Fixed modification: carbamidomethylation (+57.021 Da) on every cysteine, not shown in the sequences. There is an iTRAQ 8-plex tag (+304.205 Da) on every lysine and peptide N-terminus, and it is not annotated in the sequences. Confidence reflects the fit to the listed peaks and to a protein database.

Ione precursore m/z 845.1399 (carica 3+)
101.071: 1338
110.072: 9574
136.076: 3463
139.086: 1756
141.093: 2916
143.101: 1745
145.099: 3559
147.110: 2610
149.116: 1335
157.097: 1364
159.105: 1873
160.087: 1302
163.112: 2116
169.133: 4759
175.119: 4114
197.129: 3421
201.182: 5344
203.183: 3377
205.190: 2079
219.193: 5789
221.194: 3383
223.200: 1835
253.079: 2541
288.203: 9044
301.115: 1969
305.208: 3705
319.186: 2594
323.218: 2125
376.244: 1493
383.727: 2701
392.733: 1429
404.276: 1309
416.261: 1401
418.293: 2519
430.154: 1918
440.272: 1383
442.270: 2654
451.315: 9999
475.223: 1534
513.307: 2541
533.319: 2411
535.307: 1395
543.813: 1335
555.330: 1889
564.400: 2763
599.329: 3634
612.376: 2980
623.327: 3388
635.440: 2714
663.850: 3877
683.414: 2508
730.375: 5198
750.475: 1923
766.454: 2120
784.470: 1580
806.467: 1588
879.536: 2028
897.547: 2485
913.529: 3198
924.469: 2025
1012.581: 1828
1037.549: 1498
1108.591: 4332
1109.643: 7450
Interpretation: HAVATINGQEVPVYDAIK, very strong, 99%
Molecular formula: C100[13C]14H185N29[15N]2O33 | Calculated mass: 2532.4161 Da | Intensity explained: 38% | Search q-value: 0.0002 | Source protein: Putative malate dehydrogenase, cytoplasmic isoform X2 (C7M84_016800, A0A423SLW8) | Residues: 93-110 | Organism: Penaeus vannamei
Peaks accounted for:
* 451.315 = y1
* 110.072 = immonium H
* 1109.643 = y7
* 136.076 = immonium Y
* 913.529 = y5
* 612.376 = b3
* 564.400 = y2
* 635.440 = y3
* 383.727 = b5-18^2
* 442.270 = b1
* 513.307 = b2
* 683.414 = b4
* 897.547 = b6
* 766.454 = b5-18
* 879.536 = b6-18
* 750.475 = y4
* 555.330 = y7^2
* 1012.581 = y6
* 784.470 = b5
* 392.733 = b5^2
* 440.272 = b6-18^2
* 101.071 = immonium Q

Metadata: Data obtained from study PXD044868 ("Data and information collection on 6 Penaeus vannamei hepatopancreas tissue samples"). Derived from Penaeus vannamei. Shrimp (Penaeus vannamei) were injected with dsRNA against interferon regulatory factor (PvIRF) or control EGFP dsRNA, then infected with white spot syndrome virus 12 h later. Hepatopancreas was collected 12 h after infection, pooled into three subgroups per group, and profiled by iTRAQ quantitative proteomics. Protein cleavage by trypsin. The instrument was Q Exactive HF.